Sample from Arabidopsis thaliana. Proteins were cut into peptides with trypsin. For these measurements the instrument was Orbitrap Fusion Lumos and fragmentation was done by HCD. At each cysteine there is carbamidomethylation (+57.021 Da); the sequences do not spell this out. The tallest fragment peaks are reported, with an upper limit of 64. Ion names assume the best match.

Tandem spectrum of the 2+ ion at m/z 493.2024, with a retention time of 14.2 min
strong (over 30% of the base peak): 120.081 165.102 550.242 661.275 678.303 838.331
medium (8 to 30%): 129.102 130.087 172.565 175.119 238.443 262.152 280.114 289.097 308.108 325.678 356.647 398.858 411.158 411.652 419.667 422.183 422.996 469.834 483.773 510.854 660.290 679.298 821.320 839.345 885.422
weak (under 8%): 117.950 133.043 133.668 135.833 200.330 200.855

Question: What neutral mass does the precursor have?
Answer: 984.390 Da, which is the difference m/z − 1.00728 multiplied by 2.

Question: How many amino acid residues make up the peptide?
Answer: 7 residues.

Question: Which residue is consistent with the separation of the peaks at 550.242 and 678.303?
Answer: The gap equals 128.061 and corresponds to glutamine (Q), which has a residue mass of 128.059.

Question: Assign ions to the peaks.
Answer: 175.12 = y1 +R | 262.15 = y2 +S | 422.18 = y3 +C | 550.24 = y4 +Q | 678.30 = y5 +Q | 838.33 = y6 +C | 419.67 = y6(2+) | 308.11 = b2 +FC | 660.29 = y5-H2O | 661.28 = y5-NH3 | 411.16 = y6-NH3(2+) | 280.11 = a2 | 289.10 = CQ internal | 120.08 = immonium F | 133.04 = immonium C(cam)

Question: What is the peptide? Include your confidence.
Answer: FCQQCSR (confidence 99%)

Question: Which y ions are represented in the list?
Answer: y1, y2, y3, y4, y5 and y6.

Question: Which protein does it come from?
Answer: Squamosa promoter-binding-like protein 15 (SPL15, Q9M2Q6), residues 99 to 105 (shared; other genes: 44).

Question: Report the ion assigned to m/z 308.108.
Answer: The signal at m/z 308.108 is annotated b2: the first 2 residues (FC), charge 1+.

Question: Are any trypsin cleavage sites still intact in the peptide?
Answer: No missed cleavages.